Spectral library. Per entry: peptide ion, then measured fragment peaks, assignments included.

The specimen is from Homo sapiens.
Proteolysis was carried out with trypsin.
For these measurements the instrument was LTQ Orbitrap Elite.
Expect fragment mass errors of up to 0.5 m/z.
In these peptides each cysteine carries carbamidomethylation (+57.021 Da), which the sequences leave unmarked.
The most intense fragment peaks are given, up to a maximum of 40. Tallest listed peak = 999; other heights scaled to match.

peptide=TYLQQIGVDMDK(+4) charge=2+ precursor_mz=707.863
237.1 242 a2
265.1 225 b2
378.2 148 b3
512.3 389 y4
576.3 448 y10^2+
579.7 170
580.5 259
607.0 154
611.4 139 y5
634.4 177 b5
667.3 247
668.4 999 y6
669.4 278 y6 isotope
675.4 300
689.5 310
690.5 489
695.6 260
698.4 512 precursor-18^2+
729.4 206 b6-18
747.5 312 b6
781.5 466 y7
782.7 158 y7 isotope
815.5 157
837.8 162
842.7 310
883.5 158
889.9 139
891.6 148 y8-18
892.5 237 y8-17
903.5 326 b8
909.5 424 y8
927.5 144
946.5 177
955.3 155
1020.6 178 y9-17
1037.6 379 y9
1038.7 134 y9 isotope
1150.7 467 y10
1151.7 180 y10 isotope
1159.7 251
Est. probability: 99%

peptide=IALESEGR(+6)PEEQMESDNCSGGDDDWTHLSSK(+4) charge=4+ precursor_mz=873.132
427.1 25 b4
673.6 69 b12^2+
676.3 22 y6
703.2 28
704.7 23
739.0 36 b13^2+
785.3 26
823.0 133
827.4 226
840.6 53
841.9 65 y15^2+
847.1 70 b15^2+
852.5 49
855.1 92
862.5 105 y7 or b8
899.3 39 y16^2+
931.2 50
934.4 24
940.5 27
943.3 226 y17^2+
944.6 42
950.0 341 y25^3+
992.6 48
993.2 173 y26^3+
998.6 51 y18-18^2+
1007.8 210 y18^2+
1016.1 126 y27-18^3+ or y27-17^3+
1022.1 999 y27^3+
1059.2 111
1065.2 581 y28^3+
1066.6 73
1072.8 77 y19^2+
1073.6 71
1097.0 127
1102.9 823 y29^3+
1120.5 77
1125.7 24
1126.6 278 y30^3+
1314.3 23
1315.8 22
Est. probability: 99%